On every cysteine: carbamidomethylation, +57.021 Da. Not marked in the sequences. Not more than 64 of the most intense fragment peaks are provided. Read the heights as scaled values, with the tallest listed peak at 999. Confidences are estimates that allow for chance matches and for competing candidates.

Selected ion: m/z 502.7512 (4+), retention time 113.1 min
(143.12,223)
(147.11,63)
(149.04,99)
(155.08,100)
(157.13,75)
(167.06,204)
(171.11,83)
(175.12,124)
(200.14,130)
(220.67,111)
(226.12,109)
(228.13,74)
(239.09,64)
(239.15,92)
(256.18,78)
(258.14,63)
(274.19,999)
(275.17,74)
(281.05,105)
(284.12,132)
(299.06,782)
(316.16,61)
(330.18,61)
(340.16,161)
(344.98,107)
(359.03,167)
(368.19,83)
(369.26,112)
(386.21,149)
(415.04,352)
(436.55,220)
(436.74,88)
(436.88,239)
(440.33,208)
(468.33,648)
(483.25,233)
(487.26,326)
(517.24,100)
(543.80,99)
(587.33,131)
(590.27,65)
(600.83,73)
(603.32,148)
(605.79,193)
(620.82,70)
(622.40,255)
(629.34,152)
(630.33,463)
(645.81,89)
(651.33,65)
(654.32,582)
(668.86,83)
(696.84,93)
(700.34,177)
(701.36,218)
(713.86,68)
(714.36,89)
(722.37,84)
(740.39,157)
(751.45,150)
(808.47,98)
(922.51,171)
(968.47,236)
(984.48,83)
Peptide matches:
#1 KAGEPFAPGANPMHGRDQK	99%
Calculated mass: 2006.9745 Da
Error: +0.6 ppm
Intensity explained: 36%
Bonds covered: 11 of 18
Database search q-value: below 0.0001
Protein's organism: Staphylococcus aureus
Precursor neutral mass: 2006.976 Da
Fragment ions: {"654.32": "y12(2+)", "630.33": "b6", "436.88": "y12(3+) M+1", "968.47": "y8", "483.25": "b5", "436.55": "y12(3+)", "701.36": "b7", "605.79": "y11(2+)", "340.16": "internal-PGAN", "740.39": "y6", "386.21": "b4", "603.32": "y5", "284.12": "internal-GEP", "200.14": "b2", "226.12": "internal-APG", "239.15": "b3-18", "645.81": "y12-17(2+)", "722.37": "y6-18", "368.19": "b4-18", "275.17": "y2", "147.11": "y1", "258.14": "y2-17", "316.16": "internal-PFA"}
Probably mixed in: VRLVPGEGNITVNNRDVR, 4+, precursor 502.78. Ions: y1 175.12, b2 256.18, y2 274.19, b3 369.26, b4 468.33, b6 622.40, b7 751.45, b8 808.47, b9 922.51

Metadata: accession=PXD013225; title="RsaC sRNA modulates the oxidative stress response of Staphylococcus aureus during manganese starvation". Taxonomy: Staphylococcus aureus. The sample: material: cytoplasmic proteins; method: label-free nanoLC-MS/MS. Protease: trypsin.